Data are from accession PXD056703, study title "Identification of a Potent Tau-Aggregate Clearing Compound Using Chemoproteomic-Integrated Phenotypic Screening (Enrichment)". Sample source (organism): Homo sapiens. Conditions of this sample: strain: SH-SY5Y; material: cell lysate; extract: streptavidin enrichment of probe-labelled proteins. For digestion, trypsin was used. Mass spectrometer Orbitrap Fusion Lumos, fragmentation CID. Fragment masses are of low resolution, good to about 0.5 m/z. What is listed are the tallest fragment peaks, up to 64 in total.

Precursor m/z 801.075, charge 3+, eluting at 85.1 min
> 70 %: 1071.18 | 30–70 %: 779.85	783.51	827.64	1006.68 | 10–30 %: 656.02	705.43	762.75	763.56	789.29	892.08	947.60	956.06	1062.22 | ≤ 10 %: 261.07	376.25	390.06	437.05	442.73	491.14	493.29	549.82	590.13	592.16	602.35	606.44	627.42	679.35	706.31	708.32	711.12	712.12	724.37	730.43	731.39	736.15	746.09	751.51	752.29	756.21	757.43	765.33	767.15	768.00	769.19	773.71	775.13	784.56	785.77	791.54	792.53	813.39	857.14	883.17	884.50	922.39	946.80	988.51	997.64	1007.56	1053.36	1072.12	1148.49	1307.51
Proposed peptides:
1) LM[Oxidation]ETQEEDVVLLTAGEHNK[TMT6plex] - high
Intensity explained: 53%
Cleavages seen: 14 of 18
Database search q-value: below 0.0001
From protein: Aspartate--tRNA ligase, mitochondrial (DARS2, Q6PI48)
Taxon: Homo sapiens
Identified fragments:
- 1071.18: y17 2+
- 1006.68: y16 2+
- 827.64: y13 2+
- 956.06: y15 2+
- 892.08: y14 2+
- 1062.22: y17-H2O 2+
- 947.60: b17-H2O 2+ or y15-NH3 2+
- 762.75: y12 2+
- 705.43: y11 2+
- 656.02: y10 2+
- 493.29: y7 2+
- 883.17: y14-H2O 2+
- 491.14: b4
- 261.07: b2
- 813.39: y5
- 884.50: y6
- 606.44: y9 2+
- 627.42: y3
- 390.06: b3
- 376.25: y1